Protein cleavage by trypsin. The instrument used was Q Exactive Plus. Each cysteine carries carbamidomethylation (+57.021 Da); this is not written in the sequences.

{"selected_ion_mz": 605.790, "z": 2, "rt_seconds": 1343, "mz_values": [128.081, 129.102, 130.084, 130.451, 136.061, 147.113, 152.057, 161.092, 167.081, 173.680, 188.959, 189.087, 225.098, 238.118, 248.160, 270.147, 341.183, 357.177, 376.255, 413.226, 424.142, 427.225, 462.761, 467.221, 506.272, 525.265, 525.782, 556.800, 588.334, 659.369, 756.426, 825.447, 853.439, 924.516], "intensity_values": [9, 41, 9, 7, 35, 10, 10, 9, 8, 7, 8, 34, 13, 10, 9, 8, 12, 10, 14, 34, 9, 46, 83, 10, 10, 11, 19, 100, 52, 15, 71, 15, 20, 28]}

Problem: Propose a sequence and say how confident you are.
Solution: TSVS(+79.97)PAPDKTK (secure, 99%)

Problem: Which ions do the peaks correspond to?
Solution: precursor-98^2+ (556.80), y9-98^2+ (462.76), y7 (756.43), y5 (588.33), y1-18 (129.10), y8-98^2+ (413.23), b2 (189.09), y9-98 (924.52), y6 (659.37), y8-98 (825.45), y3 (376.26), internal-PDK (341.18), b6-98 (525.27), y10-98^2+ (506.27), b4-98 (357.18), y1 (147.11), a2 (161.09), y1-17 (130.08), y2 (248.16), b3-18 (270.15)